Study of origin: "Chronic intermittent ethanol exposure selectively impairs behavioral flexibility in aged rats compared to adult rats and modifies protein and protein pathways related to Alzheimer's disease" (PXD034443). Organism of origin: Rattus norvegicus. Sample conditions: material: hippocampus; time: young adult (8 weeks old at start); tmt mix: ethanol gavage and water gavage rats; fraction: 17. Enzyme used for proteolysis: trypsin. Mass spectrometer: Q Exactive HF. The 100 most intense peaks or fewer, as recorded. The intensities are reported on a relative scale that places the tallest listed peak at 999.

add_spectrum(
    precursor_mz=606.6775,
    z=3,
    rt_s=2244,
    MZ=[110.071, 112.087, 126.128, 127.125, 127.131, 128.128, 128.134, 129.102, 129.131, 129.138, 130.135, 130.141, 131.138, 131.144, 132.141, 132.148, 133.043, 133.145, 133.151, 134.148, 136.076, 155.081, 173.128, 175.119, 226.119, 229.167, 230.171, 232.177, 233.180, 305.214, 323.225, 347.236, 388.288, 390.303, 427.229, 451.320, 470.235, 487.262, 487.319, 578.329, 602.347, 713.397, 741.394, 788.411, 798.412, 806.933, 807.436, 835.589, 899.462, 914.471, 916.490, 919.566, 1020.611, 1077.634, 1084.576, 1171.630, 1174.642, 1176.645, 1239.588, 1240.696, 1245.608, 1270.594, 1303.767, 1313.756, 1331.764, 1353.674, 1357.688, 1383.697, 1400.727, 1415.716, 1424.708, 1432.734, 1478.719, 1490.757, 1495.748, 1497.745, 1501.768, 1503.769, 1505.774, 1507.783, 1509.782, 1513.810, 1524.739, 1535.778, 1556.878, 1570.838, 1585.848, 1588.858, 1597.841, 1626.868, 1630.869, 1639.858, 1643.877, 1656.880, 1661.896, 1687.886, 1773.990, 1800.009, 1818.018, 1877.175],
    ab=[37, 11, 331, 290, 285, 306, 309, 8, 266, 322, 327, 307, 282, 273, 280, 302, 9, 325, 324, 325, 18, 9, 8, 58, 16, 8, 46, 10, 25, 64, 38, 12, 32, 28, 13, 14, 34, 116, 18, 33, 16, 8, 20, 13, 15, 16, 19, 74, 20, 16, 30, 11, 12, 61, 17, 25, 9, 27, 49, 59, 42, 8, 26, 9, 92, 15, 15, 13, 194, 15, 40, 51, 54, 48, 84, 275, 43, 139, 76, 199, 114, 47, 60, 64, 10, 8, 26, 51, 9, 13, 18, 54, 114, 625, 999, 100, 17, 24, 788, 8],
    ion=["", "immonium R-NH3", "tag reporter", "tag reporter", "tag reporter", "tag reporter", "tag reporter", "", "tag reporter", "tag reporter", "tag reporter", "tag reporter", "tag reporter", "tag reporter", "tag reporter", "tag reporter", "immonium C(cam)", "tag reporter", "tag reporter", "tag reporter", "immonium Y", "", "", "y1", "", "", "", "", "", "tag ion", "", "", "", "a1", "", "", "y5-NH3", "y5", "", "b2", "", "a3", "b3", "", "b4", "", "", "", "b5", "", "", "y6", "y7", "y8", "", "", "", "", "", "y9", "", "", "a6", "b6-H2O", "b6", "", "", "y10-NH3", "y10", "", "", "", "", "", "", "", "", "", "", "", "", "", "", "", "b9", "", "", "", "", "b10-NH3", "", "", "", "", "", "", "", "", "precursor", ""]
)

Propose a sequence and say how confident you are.
1) (+304.21)-IC(+57.02)YGTK(+304.21)PGASR | very strong

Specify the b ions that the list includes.
b2, b3, b4, b5, b6 and b9.

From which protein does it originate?
ELMO domain containing 1 (Elmod1, A0A8I6GJG9), residues 86 to 96.